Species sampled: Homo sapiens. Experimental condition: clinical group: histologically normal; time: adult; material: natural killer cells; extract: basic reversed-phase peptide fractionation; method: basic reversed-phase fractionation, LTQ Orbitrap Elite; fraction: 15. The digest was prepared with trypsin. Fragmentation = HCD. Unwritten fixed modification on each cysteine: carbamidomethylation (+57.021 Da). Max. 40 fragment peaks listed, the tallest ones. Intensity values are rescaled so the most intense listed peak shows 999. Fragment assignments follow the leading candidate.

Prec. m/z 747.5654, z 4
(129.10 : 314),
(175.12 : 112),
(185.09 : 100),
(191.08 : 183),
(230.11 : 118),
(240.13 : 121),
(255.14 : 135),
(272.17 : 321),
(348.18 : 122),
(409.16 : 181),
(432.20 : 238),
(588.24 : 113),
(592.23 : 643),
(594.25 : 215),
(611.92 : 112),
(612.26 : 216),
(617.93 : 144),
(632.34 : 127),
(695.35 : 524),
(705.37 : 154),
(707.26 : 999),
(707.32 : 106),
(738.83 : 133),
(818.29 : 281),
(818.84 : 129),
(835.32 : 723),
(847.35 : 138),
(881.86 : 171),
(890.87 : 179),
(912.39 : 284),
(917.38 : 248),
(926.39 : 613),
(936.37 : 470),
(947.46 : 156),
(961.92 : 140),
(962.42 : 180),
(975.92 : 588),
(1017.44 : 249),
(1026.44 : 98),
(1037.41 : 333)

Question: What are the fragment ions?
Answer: 175.12 y1 +R; 272.17 y2 +P; 432.20 y3 +C; 592.23 y4 +C; 707.26 y5 +D; 835.32 y6 +Q; 936.37 y7 +T; 1037.41 y8 +T; 240.13 b2 +(-17.03)-QK; 695.35 b6; 348.18 b6++; 818.84 b13++; 847.35 b14++ +G; 890.87 b15++ +S; 594.25 b15+++; 926.39 b16++ +A; 617.93 b16+++; 975.92 b17++ +V; 1026.44 b18++ +T; 255.14 y2-NH3; 818.29 y6-NH3; 409.16 y6-H2O++; 881.86 b15-H2O++; 917.38 b16-H2O++; 1017.44 b18-H2O++; 185.09 internal SP; 230.11 internal TQ

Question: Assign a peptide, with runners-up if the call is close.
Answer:
#1 (-17.03)-QKSPRDPCQCVCHGSAVTTQDCCPR (0.99)